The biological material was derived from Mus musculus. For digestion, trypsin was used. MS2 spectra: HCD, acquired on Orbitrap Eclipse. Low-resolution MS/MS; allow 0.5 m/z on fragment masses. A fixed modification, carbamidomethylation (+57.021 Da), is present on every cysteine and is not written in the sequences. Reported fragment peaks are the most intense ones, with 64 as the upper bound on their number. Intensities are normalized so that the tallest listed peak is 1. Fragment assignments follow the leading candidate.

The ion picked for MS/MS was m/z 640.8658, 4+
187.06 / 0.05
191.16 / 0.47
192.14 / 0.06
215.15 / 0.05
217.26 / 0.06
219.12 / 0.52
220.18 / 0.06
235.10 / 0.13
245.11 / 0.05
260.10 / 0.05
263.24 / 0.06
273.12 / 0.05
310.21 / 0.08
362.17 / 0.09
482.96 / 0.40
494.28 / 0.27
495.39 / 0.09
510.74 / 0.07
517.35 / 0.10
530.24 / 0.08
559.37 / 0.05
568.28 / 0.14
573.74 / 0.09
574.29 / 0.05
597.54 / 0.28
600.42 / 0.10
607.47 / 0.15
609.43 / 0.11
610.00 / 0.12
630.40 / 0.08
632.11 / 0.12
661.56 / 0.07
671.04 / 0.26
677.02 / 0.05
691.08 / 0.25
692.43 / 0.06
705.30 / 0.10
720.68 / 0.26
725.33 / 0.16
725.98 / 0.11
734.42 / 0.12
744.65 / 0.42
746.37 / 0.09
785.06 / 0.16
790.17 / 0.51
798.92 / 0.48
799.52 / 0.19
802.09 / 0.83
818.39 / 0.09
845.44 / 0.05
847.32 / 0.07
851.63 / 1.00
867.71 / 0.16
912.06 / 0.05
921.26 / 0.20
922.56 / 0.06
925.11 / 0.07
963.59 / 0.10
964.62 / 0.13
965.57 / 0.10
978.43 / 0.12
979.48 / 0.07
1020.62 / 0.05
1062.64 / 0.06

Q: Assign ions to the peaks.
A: 260.10 = y_2 +LK; 494.28 = y_4 +PH; 607.47 = y_5 +L; 720.68 = y_6 +L; 964.62 = y_8 +PF; 482.96 = y_8++; 802.09 = y_22+++; 263.24 = b_5++; 922.56 = b_9; 573.74 = b_11++ +HS; 609.43 = b_12++ +A; 691.08 = b_13++ +Y; 734.42 = b_14++ +S; 798.92 = b_15++ +E; 921.26 = b_17++ +PF; 692.43 = b_7-H2O; 600.42 = b_12-H2O++; 790.17 = b_15-H2O++; 912.06 = b_17-H2O++; 867.71 = y_7 or y_15-H2O++; 495.39 = y_4 iso1; 965.57 = y_8 iso1

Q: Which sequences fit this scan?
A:
- RAALLNAVLHSAYSEPFLLPHLK (99%)

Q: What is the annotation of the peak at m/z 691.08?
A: m/z 691.08 is due to b_13++, that is, the first 13 residues (RAALLNAVLHSAY), charge 2+.